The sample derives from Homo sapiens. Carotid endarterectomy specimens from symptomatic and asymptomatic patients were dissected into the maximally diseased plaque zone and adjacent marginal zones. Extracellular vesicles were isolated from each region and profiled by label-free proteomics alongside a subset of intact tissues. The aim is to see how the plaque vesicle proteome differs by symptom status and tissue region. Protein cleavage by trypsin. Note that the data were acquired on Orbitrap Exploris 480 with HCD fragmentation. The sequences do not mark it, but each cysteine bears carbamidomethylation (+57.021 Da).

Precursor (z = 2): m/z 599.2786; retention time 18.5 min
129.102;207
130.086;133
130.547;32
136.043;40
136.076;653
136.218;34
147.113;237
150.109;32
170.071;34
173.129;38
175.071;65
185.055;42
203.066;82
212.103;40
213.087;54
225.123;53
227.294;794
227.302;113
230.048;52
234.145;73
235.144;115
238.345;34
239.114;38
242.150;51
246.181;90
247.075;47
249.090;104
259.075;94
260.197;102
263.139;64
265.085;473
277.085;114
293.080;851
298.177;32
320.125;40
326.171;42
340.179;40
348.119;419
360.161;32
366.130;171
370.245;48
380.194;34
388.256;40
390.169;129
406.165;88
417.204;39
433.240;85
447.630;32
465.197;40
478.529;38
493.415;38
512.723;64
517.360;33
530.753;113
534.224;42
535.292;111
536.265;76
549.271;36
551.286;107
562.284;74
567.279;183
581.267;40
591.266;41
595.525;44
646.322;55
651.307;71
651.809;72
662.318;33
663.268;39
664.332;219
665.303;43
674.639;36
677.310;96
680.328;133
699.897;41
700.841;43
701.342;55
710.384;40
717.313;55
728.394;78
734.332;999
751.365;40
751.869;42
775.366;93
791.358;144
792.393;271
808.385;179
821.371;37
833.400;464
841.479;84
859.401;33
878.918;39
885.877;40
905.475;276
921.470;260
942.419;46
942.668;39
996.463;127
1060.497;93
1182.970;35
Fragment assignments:
y1	147.113
y2	260.197
y3	388.256
y4	535.292
y5	664.332
y6	792.393
y7	905.475
b2	293.080
b3	406.165
b4	534.224
b5	663.268
y1-H2O	129.102
y1-NH3	130.086
y3-H2O	370.245
y5-H2O	646.322
y6-CH4SO	728.394
y6-NH3	775.366
y7-CH4SO	841.479
a1	136.043
a2	265.085
precursor-CH4SO^2	567.279
Candidates, best first:
1. M(diox)ELQEM(ox)QLK | low
2. M(diox)EIQEM(ox)QLK | low
Precursor neutral mass: 1196.543 Da